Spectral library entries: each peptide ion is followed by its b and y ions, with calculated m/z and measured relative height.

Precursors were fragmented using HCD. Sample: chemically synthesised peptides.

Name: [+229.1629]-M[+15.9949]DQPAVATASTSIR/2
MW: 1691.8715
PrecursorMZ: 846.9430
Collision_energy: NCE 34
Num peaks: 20
175.119 57 y1
288.203 7 y2
375.235 14 y3
377.206 21 b1
476.283 9 y4
492.233 59 b2
563.315 11 y5
620.291 41 b3
634.352 21 y6
735.400 18 y7
788.381 12 b5
806.437 100 y8
887.449 14 b6
905.505 14 y9
958.487 7 b7
976.542 12 y10
1073.595 91 y11
1201.654 79 y12
1316.680 27 y13
1318.651 7 b11

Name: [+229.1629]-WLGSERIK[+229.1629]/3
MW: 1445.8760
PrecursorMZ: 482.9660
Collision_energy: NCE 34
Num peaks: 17
245.184 6 y2 2+
323.234 63 y3 2+
376.276 100 y1
387.755 6 y4 2+
416.250 25 b1
431.271 4 y5 2+
459.782 17 y6 2+
479.769 72 b6 2+
489.360 65 y2
516.324 40 y7 2+
529.334 20 b2
536.311 8 b7 2+
586.355 27 b3
673.387 20 b4
802.430 17 b5
918.557 3 y6
1031.641 2 y7

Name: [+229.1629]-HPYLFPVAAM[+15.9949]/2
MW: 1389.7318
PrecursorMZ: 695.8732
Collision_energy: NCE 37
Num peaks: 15
166.053 84 y1
237.090 38 y2
308.127 16 y3
367.229 91 b1
444.252 24 b5 2+
464.282 4 b2
492.779 10 b6 2+
504.249 12 y5
542.313 2 b7 2+
627.345 48 b3
740.429 78 b4
887.498 100 b5
984.550 13 b6
1083.619 12 b7
1154.656 7 b8

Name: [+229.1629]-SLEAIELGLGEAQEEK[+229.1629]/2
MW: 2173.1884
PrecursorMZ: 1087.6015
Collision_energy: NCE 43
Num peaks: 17
317.202 74 b1
376.276 42 y1
430.286 37 b2
505.318 22 y2
559.329 100 b3
630.366 76 b4
634.361 12 y3
743.450 25 b5
762.419 6 y4
833.457 8 y5
872.493 27 b6
962.499 2 y6
985.577 4 b7
1019.521 5 y7
1042.598 6 b8
1132.605 2 y8
1189.626 3 y9

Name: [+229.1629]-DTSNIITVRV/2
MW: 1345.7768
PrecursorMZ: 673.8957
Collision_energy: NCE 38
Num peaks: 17
118.086 3 y1
274.187 14 y2
345.197 57 b1
373.256 4 y3
446.245 14 b2
474.303 12 y4
533.277 13 b3
587.388 12 y5
615.356 51 b9 2+
647.320 91 b4
760.404 100 b5
814.515 11 y7
873.488 40 b6
901.547 16 y8
974.536 21 b7
1002.594 45 y9
1073.604 8 b8

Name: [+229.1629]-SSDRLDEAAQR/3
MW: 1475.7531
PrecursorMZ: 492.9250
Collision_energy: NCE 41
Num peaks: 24
175.119 100 y1
303.178 9 y2
317.202 12 b1
338.185 28 b4 2+
374.215 22 y3
394.727 3 b5 2+
404.234 18 b2
445.252 51 y4
452.240 77 b6 2+
479.757 30 y8 2+
516.762 60 b7 2+
519.261 58 b3
552.280 40 b8 2+
574.294 84 y5
580.786 6 y10 2+
587.799 19 b9 2+
651.828 17 b10 2+
675.362 2 b4
689.321 48 y6
802.405 22 y7
903.473 3 b6
1032.516 3 b7
1103.553 3 b8
1174.590 1 b9

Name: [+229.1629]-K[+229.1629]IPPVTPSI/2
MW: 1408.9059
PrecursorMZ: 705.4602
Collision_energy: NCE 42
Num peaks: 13
132.102 3 y1
219.134 21 y2
316.187 34 y3
417.234 6 y4
447.812 5 b4 2+
497.347 30 b5 2+
547.871 10 b6 2+
587.428 100 b1
700.512 53 b2
710.408 7 y7
797.565 4 b3
993.686 6 b5
1094.734 3 b6

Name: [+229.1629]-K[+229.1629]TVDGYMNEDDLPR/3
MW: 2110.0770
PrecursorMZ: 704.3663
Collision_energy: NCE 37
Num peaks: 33
175.119 39 y1
272.172 28 y2
294.218 10 b1 2+
344.742 18 b2 2+
385.256 89 y3
394.276 11 b3 2+
451.789 100 b4 2+
480.300 28 b5 2+
500.283 38 y4
561.832 40 b6 2+
587.428 5 b1
615.310 11 y5
627.352 20 b7 2+
684.373 18 b8 2+
688.476 3 b2
744.352 4 y6
748.895 7 b9 2+
787.544 1 b3
806.408 15 b10 2+
858.395 12 y7
863.922 35 b11 2+
902.571 7 b4
920.464 2 b12 2+
959.593 4 b5
968.990 5 b13 2+
989.436 8 y8
1122.656 5 b6
1152.499 2 y9
1209.521 23 y10
1253.696 2 b7
1324.547 6 y11
1423.616 1 y12
1524.663 3 y13

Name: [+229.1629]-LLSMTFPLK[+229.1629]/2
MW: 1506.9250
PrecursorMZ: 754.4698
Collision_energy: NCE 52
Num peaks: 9
343.254 100 b1
376.276 39 y1
456.338 44 b2
489.360 11 y2
543.370 50 b3
586.413 19 y3
674.411 14 b4
733.481 2 y4
775.459 6 b5

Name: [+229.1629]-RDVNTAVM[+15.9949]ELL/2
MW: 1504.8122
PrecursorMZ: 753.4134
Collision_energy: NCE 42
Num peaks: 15
132.102 8 y1
245.186 10 y2
386.271 8 b1
408.232 39 b5 2+
443.751 100 b6 2+
493.285 89 b7 2+
501.298 12 b2
566.803 28 b8 2+
600.367 5 b3
631.324 7 b9 2+
714.410 7 b4
815.457 10 b5
886.494 33 b6
985.563 17 b7
1132.598 2 b8

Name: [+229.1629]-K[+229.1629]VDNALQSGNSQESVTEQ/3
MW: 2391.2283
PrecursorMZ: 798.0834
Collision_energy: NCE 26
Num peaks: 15
147.076 100 y1
276.119 14 y2
377.167 43 y3
550.347 29 b6 2+
587.428 14 b1
614.377 43 b7 2+
657.893 29 b8 2+
743.425 43 b10 2+
786.941 57 b11 2+
850.970 57 b12 2+
915.492 100 b13 2+
959.008 86 b14 2+
1008.542 71 b15 2+
1059.066 43 b16 2+
1123.587 29 b17 2+

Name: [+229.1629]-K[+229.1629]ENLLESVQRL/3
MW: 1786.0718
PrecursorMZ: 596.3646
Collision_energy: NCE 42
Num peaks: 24
132.102 6 y1
288.203 10 y2
294.218 13 b1 2+
358.739 41 b2 2+
415.760 100 b3 2+
416.262 42 y3
472.302 74 b4 2+
528.845 54 b5 2+
587.428 2 b1
593.366 95 b6 2+
602.362 43 y5
636.882 73 b7 2+
686.416 11 b8 2+
716.471 3 b2
731.405 42 y6
750.445 17 b9 2+
830.514 7 b3
844.489 30 y7
943.598 3 b4
957.573 10 y8
1071.616 7 y9
1185.724 2 b6
1200.658 9 y10
1272.756 2 b7

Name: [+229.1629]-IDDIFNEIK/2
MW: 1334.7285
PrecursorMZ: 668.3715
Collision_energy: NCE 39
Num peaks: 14
147.113 28 y1
260.197 15 y2
343.254 18 b1
389.239 2 y3
458.281 15 b2
503.282 3 y4
573.308 100 b3
650.351 2 y5
686.392 79 b4
763.435 1 y6
833.461 47 b5
947.504 38 b6
1076.546 29 b7
1189.630 1 b8